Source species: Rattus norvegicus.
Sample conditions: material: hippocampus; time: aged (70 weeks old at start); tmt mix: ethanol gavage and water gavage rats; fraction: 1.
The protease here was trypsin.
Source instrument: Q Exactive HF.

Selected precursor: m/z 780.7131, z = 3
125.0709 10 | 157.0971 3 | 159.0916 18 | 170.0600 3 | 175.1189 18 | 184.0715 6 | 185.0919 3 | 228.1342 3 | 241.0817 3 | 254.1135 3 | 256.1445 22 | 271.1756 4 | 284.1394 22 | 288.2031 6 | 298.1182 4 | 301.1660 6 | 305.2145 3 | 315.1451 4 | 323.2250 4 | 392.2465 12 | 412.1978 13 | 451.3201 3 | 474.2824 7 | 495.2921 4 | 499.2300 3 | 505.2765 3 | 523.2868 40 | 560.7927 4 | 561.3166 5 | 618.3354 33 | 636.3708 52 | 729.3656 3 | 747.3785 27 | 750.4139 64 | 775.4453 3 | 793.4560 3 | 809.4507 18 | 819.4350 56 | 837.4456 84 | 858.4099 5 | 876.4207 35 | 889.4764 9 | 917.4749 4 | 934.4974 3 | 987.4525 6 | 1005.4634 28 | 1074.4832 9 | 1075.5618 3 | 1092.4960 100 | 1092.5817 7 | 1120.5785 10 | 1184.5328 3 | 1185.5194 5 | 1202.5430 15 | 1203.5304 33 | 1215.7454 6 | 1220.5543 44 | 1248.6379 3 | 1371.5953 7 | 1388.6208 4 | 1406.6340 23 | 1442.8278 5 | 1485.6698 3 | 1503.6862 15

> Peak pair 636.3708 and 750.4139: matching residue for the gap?
A residue mass of 114.0429, that of asparagine (N), matches the observed gap of 114.0431.

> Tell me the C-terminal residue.
Arginine, R.

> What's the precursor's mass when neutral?
(m/z − 1.00728) × 3 = 2339.117 Da.

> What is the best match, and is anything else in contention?
(tmtpro)-SMLNSPWQSEEEGSWLR (prob. 99%)

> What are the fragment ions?
157.0971 -> int(SP-CO), 159.0916 -> immonium W, 175.1189 -> y1, 185.0919 -> int(SP), 228.1342 -> int(LN), 256.1445 -> int(PW-CO), 271.1756 -> y2-NH3, 284.1394 -> int(PW), 288.2031 -> y2, 305.2145 -> tag ion, 315.1451 -> int(WQ), 392.2465 -> b1, 412.1978 -> int(PWQ), 474.2824 -> y3, 495.2921 -> a2, 499.2300 -> int(SPWQ), 505.2765 -> b2-H2O, 523.2868 -> b2, 561.3166 -> y4, 618.3354 -> y5, 636.3708 -> b3, 729.3656 -> y6-H2O, 747.3785 -> y6, 750.4139 -> b4, 809.4507 -> a5, 819.4350 -> b5-H2O, 837.4456 -> b5, 858.4099 -> y7-H2O, 876.4207 -> y7, 917.4749 -> b6-NH3, 934.4974 -> b6, 987.4525 -> y8-H2O, 1005.4634 -> y8, 1074.4832 -> y9-H2O, 1092.4960 -> y9, 1092.5817 -> a7, 1120.5785 -> b7, 1202.5430 -> y10-H2O, 1203.5304 -> y10-NH3, 1220.5543 -> y10, 1248.6379 -> b8, 1388.6208 -> y11-H2O, 1406.6340 -> y11, 1485.6698 -> y12-H2O, 1503.6862 -> y12

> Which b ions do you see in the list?
b1, b2, b3, b4, b5, b6, b7 and b8.

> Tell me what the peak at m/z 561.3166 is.
m/z 561.3166 is assigned as y4, that is, the last 4 residues (SWLR), charge 1+.

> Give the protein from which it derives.
WD repeat and FYVE domain-containing protein 3 (Wdfy3, A0A8I6A7K7), residues 1849 to 1865 (other genes whose proteins hold it: 1).

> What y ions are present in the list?
y1, y2, y3, y4, y5, y6, y7, y8, y9, y10, y11 and y12.